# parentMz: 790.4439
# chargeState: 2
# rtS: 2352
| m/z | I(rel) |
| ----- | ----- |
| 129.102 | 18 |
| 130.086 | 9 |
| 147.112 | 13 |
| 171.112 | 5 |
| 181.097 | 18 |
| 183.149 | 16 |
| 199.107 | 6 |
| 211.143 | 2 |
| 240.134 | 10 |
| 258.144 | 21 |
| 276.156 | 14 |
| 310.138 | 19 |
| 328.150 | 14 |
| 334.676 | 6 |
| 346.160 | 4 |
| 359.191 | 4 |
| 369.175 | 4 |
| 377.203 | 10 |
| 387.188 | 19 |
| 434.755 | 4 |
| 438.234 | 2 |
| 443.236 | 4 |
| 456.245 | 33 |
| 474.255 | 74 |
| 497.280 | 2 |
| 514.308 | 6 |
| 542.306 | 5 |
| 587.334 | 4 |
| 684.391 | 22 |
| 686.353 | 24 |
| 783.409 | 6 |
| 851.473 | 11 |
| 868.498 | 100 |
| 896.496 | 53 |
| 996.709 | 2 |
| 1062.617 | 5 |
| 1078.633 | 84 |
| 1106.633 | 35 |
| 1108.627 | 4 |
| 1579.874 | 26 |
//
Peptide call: RSGAAVSGPIPLPTEK
How sure: very strong
Theoretical neutral mass: 1578.8730 Da
Intensity explained: 91%
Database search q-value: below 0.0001
Protein: Small ribosomal subunit protein uS10 (rpsJ, A0A0B6A6S5)
Position in protein: 31-46
Taxon: Priestia megaterium
Observed mass: 1578.873 Da
Peak identities: 129.10 (y1-18) | 130.09 (y1-17) | 147.11 (y1) | 171.11 (int. AV) | 181.10 (int. PT-18) | 183.15 (int. PI-28) | 199.11 (int. PT) | 211.14 (int. PI) | 258.14 (y2-18) | 276.16 (y2) | 310.14 (int. PTE-18) | 328.15 (int. PTE) | 334.68 (b8-18^2) | 359.19 (y3-18) | 377.20 (y3) | 443.24 (b5) | 456.25 (y4-18) | 474.26 (y4) | 497.28 (b11^2) | 514.31 (a6) | 542.31 (b6) | 587.33 (y5) | 684.39 (y6) | 686.35 (b8) | 783.41 (b9) | 868.50 (a10) | 896.50 (b10) | 1078.63 (a12) | 1106.63 (b12) | 1579.87 (p)

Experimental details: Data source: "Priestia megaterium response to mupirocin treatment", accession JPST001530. The origin of the sample is Priestia megaterium NBRC 15308 = ATCC 14581. Experimental condition: strain: NBRC 15308 (ATCC 14581). The digestion used trypsin. Spectra were acquired on Q Exactive.